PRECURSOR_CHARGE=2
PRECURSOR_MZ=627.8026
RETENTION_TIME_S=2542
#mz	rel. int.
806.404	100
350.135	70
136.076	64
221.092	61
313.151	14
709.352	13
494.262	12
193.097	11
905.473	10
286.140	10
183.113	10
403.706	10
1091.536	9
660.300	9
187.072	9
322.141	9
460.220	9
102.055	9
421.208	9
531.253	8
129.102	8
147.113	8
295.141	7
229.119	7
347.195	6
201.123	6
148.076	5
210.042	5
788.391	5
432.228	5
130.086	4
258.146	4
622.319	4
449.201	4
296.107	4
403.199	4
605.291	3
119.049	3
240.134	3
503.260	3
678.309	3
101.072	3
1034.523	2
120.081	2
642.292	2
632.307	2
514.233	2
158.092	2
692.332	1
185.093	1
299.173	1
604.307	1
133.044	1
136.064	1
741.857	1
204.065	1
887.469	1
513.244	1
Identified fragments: 101.07 (imm(Q)), 102.06 (imm(E)), 120.08 (imm(F)), 129.10 (y1-H2O), 130.09 (y1-NH3), 136.08 (imm(Y)), 147.11 (y1), 185.09 (PS internal), 187.07 (GE internal), 193.10 (a2), 201.12 (EV-CO internal), 221.09 (b2), 229.12 (EV internal), 258.15 (y2-H2O), 286.14 (GEV internal), 295.14 (PSQ-H2O internal), 313.15 (PSQ internal), 322.14 (a3), 347.20 (y3), 350.14 (b3), 403.71 (y7(2+)), 421.21 (a4), 449.20 (b4), 460.22 (PSQF internal), 494.26 (y4), 531.25 (PSQFA internal), 604.31 (y5-H2O), 605.29 (y5-NH3), 622.32 (y5), 660.30 (PSQFAE internal), 692.33 (y6-NH3), 709.35 (y6), 788.39 (y7-H2O), 806.40 (y7), 887.47 (y8-H2O), 905.47 (y8), 1034.52 (y9), 1091.54 (y10)
First choice: YGEVPSQFAEK
Confidence: very strong, 99%
Formula: C57H83N13O19
Explained intensity: 90%
Cleavages seen: 9 of 10
Source protein: Elongation factor G (EF-G) (fusA1, Q18CA6)
Location: 624-634

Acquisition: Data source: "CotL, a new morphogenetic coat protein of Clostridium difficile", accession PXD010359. The material is from Clostridioides difficile 630. Sample conditions: strain: 630; material: spores; extract: total spore proteins, urea 8 M. Protease for the digest: trypsin. Which instrument and fragmentation? Q Exactive HF and HCD.